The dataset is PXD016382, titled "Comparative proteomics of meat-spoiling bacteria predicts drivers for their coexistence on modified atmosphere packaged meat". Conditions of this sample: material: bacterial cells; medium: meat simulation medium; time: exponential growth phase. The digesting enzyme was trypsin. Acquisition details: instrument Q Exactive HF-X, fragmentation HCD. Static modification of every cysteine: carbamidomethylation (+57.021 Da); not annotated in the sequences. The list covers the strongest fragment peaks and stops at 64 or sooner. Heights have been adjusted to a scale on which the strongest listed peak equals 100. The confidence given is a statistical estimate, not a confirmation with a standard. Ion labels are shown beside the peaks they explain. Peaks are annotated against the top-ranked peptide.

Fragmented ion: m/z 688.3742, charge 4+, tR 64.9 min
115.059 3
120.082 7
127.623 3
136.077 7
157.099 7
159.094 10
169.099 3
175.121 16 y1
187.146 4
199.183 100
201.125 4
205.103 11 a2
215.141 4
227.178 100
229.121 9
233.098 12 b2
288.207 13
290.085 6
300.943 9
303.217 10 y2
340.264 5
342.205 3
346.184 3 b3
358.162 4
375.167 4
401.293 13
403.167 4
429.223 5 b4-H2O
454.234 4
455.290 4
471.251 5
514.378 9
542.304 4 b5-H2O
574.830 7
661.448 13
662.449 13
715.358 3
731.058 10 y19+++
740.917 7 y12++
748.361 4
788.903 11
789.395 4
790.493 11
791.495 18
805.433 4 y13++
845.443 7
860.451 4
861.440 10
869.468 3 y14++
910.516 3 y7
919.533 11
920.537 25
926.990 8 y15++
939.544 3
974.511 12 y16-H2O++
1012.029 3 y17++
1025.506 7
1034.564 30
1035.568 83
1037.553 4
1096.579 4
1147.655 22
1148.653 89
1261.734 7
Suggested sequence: TMITLPAGIDQETLDQIIEHLDKR (prob. 90%)
Modified residues: none; Formula: C119H200N32O40S; Theoretical neutral mass: 2749.4320 Da; Error: +13.0 ppm; Intensity explained: 13%; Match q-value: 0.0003; From protein: Cyclic di-AMP binding protein CbpA (cbpA, A0AAW9JZP9); Precursor neutral mass: 2749.468 Da; Order taken from the database: T1-M2, T4-L5, P6-A7, G8-I9, T13-I17, I18-D22